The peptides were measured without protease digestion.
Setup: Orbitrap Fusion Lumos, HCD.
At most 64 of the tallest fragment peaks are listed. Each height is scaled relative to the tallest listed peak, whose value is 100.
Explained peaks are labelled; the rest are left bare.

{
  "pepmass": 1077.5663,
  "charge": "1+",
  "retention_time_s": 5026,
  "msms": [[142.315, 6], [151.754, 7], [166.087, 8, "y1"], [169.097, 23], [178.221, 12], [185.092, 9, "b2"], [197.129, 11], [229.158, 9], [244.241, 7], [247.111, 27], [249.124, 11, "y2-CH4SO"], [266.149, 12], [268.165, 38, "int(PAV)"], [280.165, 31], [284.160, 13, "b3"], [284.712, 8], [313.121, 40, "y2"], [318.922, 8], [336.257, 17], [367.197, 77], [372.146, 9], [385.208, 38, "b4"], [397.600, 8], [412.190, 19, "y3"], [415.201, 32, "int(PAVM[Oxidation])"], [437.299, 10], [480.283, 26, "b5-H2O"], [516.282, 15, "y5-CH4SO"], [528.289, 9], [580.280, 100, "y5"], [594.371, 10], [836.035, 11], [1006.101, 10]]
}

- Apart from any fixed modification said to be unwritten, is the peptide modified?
  Yes, namely oxidation on M9.

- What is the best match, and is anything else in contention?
  * SPVTIPAVM[Oxidation]F - confident

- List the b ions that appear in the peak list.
  b2, b3 and b4.